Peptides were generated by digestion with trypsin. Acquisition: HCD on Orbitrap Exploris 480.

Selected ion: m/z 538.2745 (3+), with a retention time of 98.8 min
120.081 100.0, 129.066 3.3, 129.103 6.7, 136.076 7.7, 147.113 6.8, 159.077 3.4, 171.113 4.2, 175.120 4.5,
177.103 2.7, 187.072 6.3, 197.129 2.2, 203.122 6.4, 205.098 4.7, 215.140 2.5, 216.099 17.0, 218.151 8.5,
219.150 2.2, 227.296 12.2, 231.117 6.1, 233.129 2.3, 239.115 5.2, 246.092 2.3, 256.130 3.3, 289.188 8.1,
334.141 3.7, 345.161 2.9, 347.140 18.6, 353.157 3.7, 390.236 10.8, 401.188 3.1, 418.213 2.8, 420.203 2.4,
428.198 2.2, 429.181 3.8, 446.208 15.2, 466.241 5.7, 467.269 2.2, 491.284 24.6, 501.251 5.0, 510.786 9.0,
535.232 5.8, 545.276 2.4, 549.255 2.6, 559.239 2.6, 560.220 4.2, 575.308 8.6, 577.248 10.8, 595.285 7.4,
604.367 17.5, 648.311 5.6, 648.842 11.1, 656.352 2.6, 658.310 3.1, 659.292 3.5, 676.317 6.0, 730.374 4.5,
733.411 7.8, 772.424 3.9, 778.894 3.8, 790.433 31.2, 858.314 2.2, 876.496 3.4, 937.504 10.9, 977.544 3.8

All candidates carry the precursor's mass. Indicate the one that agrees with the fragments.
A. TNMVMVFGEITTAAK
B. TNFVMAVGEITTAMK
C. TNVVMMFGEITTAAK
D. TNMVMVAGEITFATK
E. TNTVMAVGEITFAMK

Answer: A
Matches among the b and y ions: 14 for A, 2 for B, 12 for C, 7 for D and 3 for E.

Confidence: firm
Fragment matches:
120.081 imm. F
129.103 y1-18
147.113 y1
159.077 int GE-28
177.103 int FG-28
187.072 int GE
197.129 int IT-18
203.122 int MV-28
205.098 int FG
215.140 int IT
216.099 b2
218.151 y2
231.117 int MV
246.092 int NM
289.188 y3
334.141 int FGE
345.161 int NMV
347.140 b3
390.236 y4
418.213 a4
428.198 b4-18
429.181 b4-17
446.208 b4
491.284 y5
549.255 a5
559.239 b5-18
560.220 b5-17
575.308 y11-18(2+)
577.248 b5
604.367 y6
658.310 b6-18
659.292 b6-17
676.317 b6
733.411 y7
772.424 y8-18
790.433 y8
937.504 y9